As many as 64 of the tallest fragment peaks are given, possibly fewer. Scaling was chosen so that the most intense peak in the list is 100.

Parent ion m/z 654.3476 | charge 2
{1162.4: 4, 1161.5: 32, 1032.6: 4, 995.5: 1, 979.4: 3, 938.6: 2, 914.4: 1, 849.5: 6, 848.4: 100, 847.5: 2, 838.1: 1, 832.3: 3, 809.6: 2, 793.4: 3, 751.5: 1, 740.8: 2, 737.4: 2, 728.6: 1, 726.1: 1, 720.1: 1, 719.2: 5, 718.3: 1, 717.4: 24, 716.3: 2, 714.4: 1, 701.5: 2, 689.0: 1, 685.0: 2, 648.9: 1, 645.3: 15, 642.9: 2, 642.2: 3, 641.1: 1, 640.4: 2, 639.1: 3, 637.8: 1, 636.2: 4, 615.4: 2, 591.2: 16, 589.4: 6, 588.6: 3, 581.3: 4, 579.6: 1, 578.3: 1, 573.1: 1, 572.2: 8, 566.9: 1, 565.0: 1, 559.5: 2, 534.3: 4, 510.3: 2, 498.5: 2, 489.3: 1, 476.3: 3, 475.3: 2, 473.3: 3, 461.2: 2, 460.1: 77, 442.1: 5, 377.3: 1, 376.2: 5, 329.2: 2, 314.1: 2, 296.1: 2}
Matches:
1. (tmt)-VFLQMPSEQ	almost certain, 99%
Mods: a TMT 6/10/11-plex tag on the N-terminus
Molecular formula: C56[13C]4H95N12[15N]O17S
Monoisotopic mass: 1306.6794 Da
Precursor error: +0.9 ppm
Explained intensity: 76%
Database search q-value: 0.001
From protein: Collagen alpha-1(VIII) chain (COL8A1, P27658)
Position in protein: 714-722
Assignments: 442.1 is y4-H2O, 460.1 is y4, 461.2 is y4 13C, 476.3 is b2, 589.4 is b3, 591.2 is y5, 645.3 is precursor-H2O++, 717.4 is b4, 718.3 is b4 13C, 719.2 is y6, 720.1 is y6 13C, 832.3 is y7, 848.4 is b5, 849.5 is b5 13C, 979.4 is y8, 1032.6 is b7, 1161.5 is b8, 1162.4 is b8 13C

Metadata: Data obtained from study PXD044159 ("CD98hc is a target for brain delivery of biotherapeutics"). Sample from Homo sapiens. Enzyme: trypsin. The fragmentation method was CID, and the measurements were made on Orbitrap Fusion. Fragment tolerance: 0.5 m/z.